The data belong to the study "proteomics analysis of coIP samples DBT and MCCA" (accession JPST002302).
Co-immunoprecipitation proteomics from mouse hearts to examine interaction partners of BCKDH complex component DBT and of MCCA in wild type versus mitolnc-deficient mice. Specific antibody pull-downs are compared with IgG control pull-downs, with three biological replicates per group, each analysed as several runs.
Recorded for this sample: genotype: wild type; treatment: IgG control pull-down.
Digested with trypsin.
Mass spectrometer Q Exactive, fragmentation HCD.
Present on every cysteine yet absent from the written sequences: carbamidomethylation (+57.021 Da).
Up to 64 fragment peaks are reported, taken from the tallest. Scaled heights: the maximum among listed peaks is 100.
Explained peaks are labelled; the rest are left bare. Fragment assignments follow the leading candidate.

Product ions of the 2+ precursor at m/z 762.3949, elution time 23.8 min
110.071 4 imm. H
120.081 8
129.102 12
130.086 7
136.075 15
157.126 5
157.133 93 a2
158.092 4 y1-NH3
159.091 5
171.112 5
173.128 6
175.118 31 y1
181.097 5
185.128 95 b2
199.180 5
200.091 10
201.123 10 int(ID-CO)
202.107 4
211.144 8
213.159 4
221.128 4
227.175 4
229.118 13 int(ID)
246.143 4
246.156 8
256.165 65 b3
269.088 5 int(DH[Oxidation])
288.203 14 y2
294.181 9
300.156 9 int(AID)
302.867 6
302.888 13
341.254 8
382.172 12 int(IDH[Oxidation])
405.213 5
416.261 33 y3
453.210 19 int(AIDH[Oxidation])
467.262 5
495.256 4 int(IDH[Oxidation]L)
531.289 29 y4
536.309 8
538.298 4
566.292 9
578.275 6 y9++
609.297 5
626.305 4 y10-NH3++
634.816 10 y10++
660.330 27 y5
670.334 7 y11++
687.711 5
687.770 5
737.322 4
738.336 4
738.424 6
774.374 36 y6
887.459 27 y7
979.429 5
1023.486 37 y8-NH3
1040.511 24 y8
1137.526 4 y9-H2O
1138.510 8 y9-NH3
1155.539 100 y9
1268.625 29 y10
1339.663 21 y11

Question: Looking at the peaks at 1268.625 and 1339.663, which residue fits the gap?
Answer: The two peaks differ by 71.038; this matches alanine (A), residue mass 71.037.

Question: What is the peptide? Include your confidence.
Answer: ALAIDH[Oxidation]LNEDQLR (fairly confident, 90%)

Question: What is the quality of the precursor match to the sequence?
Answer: The calculated m/z comes out at 762.3943, for an error of +0.8 ppm.

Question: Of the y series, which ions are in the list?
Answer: y1, y2, y3, y4, y5, y6, y7, y8, y9, y10 and y11.

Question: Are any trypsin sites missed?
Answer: No site was missed.

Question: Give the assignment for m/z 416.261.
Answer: At m/z 416.261 the ion is y3, which denotes the last 3 residues (QLR), charge 1+.